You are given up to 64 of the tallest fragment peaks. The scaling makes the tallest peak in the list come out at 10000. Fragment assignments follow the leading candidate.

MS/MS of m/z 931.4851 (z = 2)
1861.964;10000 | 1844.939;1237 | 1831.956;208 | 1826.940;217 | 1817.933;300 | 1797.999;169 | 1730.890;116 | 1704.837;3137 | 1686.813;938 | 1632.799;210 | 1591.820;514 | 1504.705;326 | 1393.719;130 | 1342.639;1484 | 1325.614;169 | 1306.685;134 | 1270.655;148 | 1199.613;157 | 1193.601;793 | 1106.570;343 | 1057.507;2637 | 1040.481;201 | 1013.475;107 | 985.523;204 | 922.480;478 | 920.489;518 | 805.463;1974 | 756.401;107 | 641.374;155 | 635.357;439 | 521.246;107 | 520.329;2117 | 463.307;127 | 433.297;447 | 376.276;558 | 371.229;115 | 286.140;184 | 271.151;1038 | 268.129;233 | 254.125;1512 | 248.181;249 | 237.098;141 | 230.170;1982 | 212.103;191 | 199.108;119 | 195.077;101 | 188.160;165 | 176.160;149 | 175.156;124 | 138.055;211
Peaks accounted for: 376.276 is y1 +K[TMT6plex], 433.297 is y2 +G, 520.329 is y3 +S, 635.357 is y4 +D, 805.463 is y6 +GL, 920.489 is y7 +D, 1106.570 is y8 +W, 1193.601 is y9 +S, 1306.685 is y10 +I, 1393.719 is y11 +S, 1591.820 is y13 +PT, 271.151 is b2 +NR, 756.401 is b7, 1057.507 is b9 +WD, 1342.639 is b12 +GLD, 1730.890 is y14-NH3, 254.125 is b2-NH3, 1040.481 is b9-NH3, 1325.614 is b12-NH3, 922.480 is precursor-H2O^2+, 1861.964 is precursor, 199.108 is PT internal, 268.129 is PTS-H2O internal, 286.140 is PTS internal, 230.170 is tag ion
Top hit: NRPTSISWDGLDSGK[TMT6plex]
Reliability: 99%
Formula: C77[13C]4H129N22[15N]O27
Monoisotopic mass: 1860.9533 Da
Explained intensity: 75%
Cleavages seen: 11 of 14
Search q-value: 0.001
Source protein: Phosphatidylethanolamine-binding protein 1 (PEBP1, P30086)
Organism: Homo sapiens
Order taken from the database: N1-R2, P3-T4, G10-L11

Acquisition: The sample was sourced from Homo sapiens. Sample conditions: material: esophageal biopsy; multiplexed: Barrett's esophagus, paired adjacent normal and non-Barrett's control biopsies. The peptides come from proteins digested with trypsin. The instrument used was Q Exactive HF-X. Charge deconvolution was applied to those fragments whose charge was readable.